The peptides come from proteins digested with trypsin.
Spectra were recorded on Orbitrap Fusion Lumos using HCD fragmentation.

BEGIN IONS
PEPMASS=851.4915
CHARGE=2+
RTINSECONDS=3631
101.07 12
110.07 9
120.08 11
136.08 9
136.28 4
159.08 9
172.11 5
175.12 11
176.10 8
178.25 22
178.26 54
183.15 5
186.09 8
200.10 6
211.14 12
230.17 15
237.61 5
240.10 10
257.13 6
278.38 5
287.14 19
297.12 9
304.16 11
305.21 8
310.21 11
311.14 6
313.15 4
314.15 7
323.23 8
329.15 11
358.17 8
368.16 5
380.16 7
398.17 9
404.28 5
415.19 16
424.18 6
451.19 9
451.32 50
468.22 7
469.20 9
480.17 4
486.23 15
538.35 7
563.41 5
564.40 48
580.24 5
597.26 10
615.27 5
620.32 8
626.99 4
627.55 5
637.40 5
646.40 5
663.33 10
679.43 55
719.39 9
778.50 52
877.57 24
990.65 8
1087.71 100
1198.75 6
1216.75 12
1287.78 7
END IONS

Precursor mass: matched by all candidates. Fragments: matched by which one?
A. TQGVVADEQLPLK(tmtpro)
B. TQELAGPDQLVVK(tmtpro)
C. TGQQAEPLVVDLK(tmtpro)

The answer is C. The b and y ions that match come to 3 for A, 1 for B and 14 for C.

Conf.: 0.99
Peaks accounted for:
* 101.07 = imm(Q)
* 159.08 = b2
* 172.11 = int. QA-CO
* 183.15 = int. PL-CO
* 186.09 = int. GQ
* 200.10 = int. QA
* 211.14 = int. PL
* 257.13 = int. QQ
* 287.14 = b3
* 305.21 = intact tag
* 310.21 = int. PLV
* 311.14 = int. QAE-H2O
* 314.15 = int. GQQ
* 329.15 = int. QAE
* 398.17 = b4-NH3
* 415.19 = b4
* 451.32 = y1
* 468.22 = b5-H2O
* 469.20 = b5-NH3
* 486.23 = b5
* 564.40 = y2
* 597.26 = b6-H2O
* 615.27 = b6
* 637.40 = int. PLVVDL
* 679.43 = y3
* 778.50 = y4
* 877.57 = y5
* 990.65 = y6
* 1087.71 = y7
* 1198.75 = y8-H2O
* 1216.75 = y8
* 1287.78 = y9